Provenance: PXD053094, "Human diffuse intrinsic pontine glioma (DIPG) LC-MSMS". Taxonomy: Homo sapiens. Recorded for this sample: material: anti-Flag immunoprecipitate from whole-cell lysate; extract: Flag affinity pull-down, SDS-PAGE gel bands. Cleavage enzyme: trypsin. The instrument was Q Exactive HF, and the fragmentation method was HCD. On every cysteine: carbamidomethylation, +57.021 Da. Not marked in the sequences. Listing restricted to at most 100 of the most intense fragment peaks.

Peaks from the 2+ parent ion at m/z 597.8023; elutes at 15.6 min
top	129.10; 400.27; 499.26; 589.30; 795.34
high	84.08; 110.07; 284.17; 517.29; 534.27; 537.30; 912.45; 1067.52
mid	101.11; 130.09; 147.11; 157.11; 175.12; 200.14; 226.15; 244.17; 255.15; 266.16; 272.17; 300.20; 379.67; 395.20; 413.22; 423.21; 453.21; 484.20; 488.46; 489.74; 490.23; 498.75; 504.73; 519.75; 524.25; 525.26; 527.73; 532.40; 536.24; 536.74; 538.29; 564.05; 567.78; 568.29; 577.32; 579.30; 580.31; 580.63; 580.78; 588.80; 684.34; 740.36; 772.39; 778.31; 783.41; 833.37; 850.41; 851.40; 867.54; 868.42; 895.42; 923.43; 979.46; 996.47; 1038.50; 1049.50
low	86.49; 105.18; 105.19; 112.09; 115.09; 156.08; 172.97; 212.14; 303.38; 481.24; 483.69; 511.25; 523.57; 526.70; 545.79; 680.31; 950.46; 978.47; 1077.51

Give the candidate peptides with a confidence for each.
RHEQEDKPR
Match confidence: 0.99

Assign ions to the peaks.
84.08 Imm-K-NH3, 101.11 Imm-K, 110.07 Imm-H, 112.09 Imm-R-NH3, 157.11 y1-H2O, 175.12 y1, 255.15 y2-NH3, 272.17 y2, 400.27 y3, 423.21 b3, 453.21 b7-H2O++, 519.75 y8++, 588.80 prec-H2O++, 680.31 b5, 772.39 y6, 778.31 b6-NH3, 795.34 b6, 923.43 b7, 1038.50 y8

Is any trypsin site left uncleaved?
1, located after R1.

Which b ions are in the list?
b3, b5, b6 and b7.

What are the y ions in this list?
y1, y2, y3, y6 and y8.